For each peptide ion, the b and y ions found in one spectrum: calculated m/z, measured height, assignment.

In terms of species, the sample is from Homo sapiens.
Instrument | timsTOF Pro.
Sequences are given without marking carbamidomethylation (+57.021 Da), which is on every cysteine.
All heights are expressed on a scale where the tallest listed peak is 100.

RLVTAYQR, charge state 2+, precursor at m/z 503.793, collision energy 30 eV
270.1924 12 b2
303.1775 26 y2
369.2609 46 b3
466.2408 16 y3
470.3085 40 b4
537.2780 34 y4
541.3456 79 b5
638.3256 100 y5
704.4090 43 b6
737.3940 92 y6
832.4676 29 b7
850.4781 75 y7

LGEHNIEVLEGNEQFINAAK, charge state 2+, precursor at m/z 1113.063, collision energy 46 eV
289.1870 84 y3
403.2299 85 y4
437.2143 100 b4
516.3140 31 y5
551.2573 67 b5
663.3824 55 y6
664.3413 56 b6
791.4410 64 y7
793.3839 63 b7
892.4523 81 b8
920.4836 79 y8
1091.5480 51 y10
1134.5790 69 b10
1333.6747 44 y12
1674.8698 63 y15

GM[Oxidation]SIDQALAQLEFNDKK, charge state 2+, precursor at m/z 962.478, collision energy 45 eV
205.0641 100 b2
275.2078 28 y2
292.0962 70 b3
390.2347 53 y3
405.1802 44 b4
504.2776 44 y4
520.2072 29 b5
648.2657 24 b6
651.3461 73 y5
719.3029 56 b7
780.3887 82 y6
832.3869 29 b8
893.4727 59 y7
903.4241 50 b9
1021.5313 68 y8
1031.4827 35 b10
1092.5684 58 y9
1144.5667 35 b11
1205.6525 36 y10
1273.6093 34 b12
1276.6896 38 y11
1404.7482 20 y12
1519.7751 41 y13

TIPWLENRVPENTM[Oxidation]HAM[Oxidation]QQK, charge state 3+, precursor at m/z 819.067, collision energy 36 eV
312.1918 53 b3
403.2299 60 y3
453.2020 83 y7^2
498.2711 21 b4
550.2654 35 y4
611.3552 44 b5
621.3025 68 y5
673.7950 72 y11^2
758.3614 21 y6
858.4012 46 y14^2
905.3968 21 y7
922.9225 46 y15^2
979.4645 100 y16^2
1006.4445 54 y8
1072.5043 40 y17^2
1109.6102 23 b9
1120.4874 29 y9
1121.0306 81 y18^2
1346.5828 8 y11
1449.7485 44 b12